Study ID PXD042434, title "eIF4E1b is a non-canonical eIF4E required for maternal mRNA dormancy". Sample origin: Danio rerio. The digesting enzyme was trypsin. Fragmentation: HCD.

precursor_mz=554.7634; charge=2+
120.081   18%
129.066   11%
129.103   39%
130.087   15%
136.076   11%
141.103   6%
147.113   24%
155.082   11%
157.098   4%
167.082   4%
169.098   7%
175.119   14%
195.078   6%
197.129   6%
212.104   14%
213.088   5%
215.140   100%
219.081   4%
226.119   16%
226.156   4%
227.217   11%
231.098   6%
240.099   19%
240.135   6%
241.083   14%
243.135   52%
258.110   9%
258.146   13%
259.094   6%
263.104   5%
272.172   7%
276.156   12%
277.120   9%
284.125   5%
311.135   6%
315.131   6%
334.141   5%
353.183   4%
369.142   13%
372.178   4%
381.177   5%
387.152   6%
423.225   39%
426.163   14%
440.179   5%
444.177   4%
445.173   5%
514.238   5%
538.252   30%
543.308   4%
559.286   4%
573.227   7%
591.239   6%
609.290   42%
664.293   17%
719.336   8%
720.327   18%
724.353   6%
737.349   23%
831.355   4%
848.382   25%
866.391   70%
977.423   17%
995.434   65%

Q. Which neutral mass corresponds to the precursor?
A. Multiplying (m/z − 1.00728) by 2 gives a neutral mass of 1107.512 Da.

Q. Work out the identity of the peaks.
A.
120.08 Imm-F
129.10 y1-H2O
130.09 y1-NH3
147.11 y1
215.14 a2
231.10 internal EE-CO
240.10 internal EQ-H2O
241.08 internal EE-H2O
243.14 b2
258.11 internal EQ
258.15 y2-H2O
259.09 internal EE
263.10 internal DF
276.16 y2
277.12 internal FE
315.13 internal QAD
334.14 internal ADF
369.14 internal EEQ-H2O
372.18 b3
387.15 internal EEQ
423.23 y3
444.18 internal EQAD
538.25 y4
609.29 y5
719.34 y6-H2O
720.33 y6-NH3
737.35 y6
848.38 y7-H2O
866.39 y7
977.42 y8-H2O
995.43 y8

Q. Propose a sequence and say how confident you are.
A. IEEQADFEK [99%]

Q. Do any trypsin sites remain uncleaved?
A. Count: 0.